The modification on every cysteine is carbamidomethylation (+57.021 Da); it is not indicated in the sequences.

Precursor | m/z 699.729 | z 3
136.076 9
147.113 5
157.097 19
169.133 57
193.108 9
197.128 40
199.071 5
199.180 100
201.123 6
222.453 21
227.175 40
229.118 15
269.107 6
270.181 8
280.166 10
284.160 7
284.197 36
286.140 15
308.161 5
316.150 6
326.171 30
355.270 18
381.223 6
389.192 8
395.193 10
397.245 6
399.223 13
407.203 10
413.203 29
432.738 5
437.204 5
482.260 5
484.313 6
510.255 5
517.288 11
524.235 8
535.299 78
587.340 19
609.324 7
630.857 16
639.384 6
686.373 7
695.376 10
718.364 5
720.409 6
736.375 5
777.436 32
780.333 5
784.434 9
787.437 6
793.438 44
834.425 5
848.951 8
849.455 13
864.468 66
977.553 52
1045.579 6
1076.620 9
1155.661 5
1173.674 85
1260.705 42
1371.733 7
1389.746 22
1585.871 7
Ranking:
1) LIGVEPVESPVLSGGKPGPHK	99%
Modifications: none | Monoisotopic mass: 2096.1630 Da | Source protein: Cysteine synthase (KK1_016302, A0A151T450) | Location: 205-225 | Protein's organism: Cajanus cajan | Neutral mass: 2096.165 Da | Order not fixed by the main ion series: V4-E5, P6-V7, G15-K16, P17-G18, P19-H20
Peak annotations: 147.113: y_1, 157.097: internal GV, 169.133: internal PV-28, 197.128: internal PV, 199.180: a_2, 201.123: internal LS, 227.175: b_2, 229.118: internal VE, 270.181: internal IGV, 284.160: internal SPV, 284.197: b_3, 286.140: internal GVE, 308.161: internal VEP-18, 316.150: internal VES, 326.171: internal VEP, 381.223: y_3, 389.192: internal PGPH, 397.245: internal SPVL, 399.223: internal IGVE, 413.203: internal PVES, 432.738: y_9^2, 510.255: internal PVESP, 535.299: y_5, 587.340: y_12^2, 609.324: internal PVESPV, 630.857: y_13^2, 686.373: y_14-18^2, 695.376: y_14^2, 720.409: y_7, 777.436: y_8, 784.434: y_16-18^2, 793.438: y_16^2, 848.951: y_17-18^2, 849.455: y_17-18^2+i, 864.468: y_9, 977.553: y_10, 1076.620: y_11, 1155.661: y_12-18, 1173.674: y_12, 1260.705: y_13, 1371.733: y_14-18, 1389.746: y_14, 1585.871: y_16

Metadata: Origin (species): Cajanus cajan. Sample details: material: leaf. Proteins were cut into peptides with trypsin. The instrument in this experiment was Q Exactive HF.